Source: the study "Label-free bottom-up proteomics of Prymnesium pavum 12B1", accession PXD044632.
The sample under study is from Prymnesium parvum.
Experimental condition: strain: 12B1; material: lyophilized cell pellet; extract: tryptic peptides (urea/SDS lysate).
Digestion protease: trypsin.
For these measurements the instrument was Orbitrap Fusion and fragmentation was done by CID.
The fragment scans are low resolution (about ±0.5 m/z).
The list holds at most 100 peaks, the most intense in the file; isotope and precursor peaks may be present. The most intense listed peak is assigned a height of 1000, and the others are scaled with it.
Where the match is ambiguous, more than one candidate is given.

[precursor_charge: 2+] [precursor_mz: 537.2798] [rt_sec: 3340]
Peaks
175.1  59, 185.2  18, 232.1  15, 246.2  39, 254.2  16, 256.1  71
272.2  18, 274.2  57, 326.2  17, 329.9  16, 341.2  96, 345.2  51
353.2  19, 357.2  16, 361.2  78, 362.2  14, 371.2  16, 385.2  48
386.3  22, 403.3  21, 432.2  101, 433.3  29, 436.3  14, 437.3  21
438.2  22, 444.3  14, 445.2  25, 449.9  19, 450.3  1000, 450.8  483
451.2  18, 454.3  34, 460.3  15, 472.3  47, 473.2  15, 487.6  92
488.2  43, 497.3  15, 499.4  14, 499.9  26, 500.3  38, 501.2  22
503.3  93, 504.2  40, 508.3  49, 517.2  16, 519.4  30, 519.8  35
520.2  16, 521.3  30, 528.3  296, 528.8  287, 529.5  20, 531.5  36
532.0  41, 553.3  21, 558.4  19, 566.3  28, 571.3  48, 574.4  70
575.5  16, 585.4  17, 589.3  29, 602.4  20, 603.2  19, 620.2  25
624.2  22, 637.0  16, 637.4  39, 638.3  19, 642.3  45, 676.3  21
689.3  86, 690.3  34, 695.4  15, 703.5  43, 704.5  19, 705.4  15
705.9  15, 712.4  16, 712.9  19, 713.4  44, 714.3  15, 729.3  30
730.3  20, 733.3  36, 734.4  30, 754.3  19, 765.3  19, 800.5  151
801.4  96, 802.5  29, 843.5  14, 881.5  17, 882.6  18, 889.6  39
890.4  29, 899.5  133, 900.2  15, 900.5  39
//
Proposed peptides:
1) SSPLDAAASVR | 0.99
Calculated mass: 1072.5513 Da
Error: -5.8 ppm
Share of listed intensity explained: 48%
Cleavages seen: 7 of 10
Source protein: CBS domain-containing protein (AB1Y20_017020, A0AB34IC73)
Protein positions: 215-225
Protein's organism: Prymnesium parvum
Measured neutral mass: 1072.545 Da
Residues whose order the peaks leave open: P3-L4, V10-R11
Fragment ions: 450.3 (y9++), 528.3 (prec-H2O++), 800.5 (b9), 899.5 (y9 or b10), 432.2 (y4), 801.4 (b9 iso1), 503.3 (y5), 689.3 (y7), 361.2 (y3), 574.4 (y6), 274.2 (y2), 385.2 (b4), 571.3 (b6), 642.3 (b7), 713.4 (b8), 504.2 (y5 iso1), 500.3 (b5), 690.3 (y7 iso1), 433.3 (y4 iso1), 624.2 (b7-H2O), 553.3 (b6-H2O), 575.5 (y6 iso1), 714.3 (b8 iso1), 362.2 (y3 iso1)